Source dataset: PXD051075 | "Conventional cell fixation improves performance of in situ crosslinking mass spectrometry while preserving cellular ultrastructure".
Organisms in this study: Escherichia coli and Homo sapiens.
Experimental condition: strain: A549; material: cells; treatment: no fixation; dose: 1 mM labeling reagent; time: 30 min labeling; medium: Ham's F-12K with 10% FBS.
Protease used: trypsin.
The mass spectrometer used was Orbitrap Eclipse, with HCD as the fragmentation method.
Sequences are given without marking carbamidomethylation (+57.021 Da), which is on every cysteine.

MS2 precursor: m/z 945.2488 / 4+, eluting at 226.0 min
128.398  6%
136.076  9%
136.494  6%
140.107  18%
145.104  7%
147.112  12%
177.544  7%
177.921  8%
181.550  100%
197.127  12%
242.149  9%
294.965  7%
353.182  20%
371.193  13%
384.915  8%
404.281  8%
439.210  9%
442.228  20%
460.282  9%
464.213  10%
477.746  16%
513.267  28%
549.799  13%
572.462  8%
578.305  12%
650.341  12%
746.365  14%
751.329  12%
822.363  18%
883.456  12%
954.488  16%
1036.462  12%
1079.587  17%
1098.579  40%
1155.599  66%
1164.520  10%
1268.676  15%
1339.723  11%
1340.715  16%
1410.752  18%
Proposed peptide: EGK[Propionyl]AAEAVAAAVGTGATTAAVMAAAGIAAIGPAK[Propionyl]ELEAER - 40%
Precursor neutral mass: 3776.966 Da
Peak labels:
m/z 746.365: y6
m/z 1098.579: y9
m/z 549.799: y9^2
m/z 1155.599: y10
m/z 578.305: y10^2
m/z 1268.676: y11
m/z 1339.723: y12
m/z 1410.752: y13
m/z 371.193: b3
m/z 442.228: b4
m/z 513.267: b5
m/z 883.456: b9
m/z 954.488: b10
m/z 477.746: b10^2
m/z 1340.715: b31^2
m/z 353.182: b3-H2O
m/z 242.149: int(GK[Propionyl])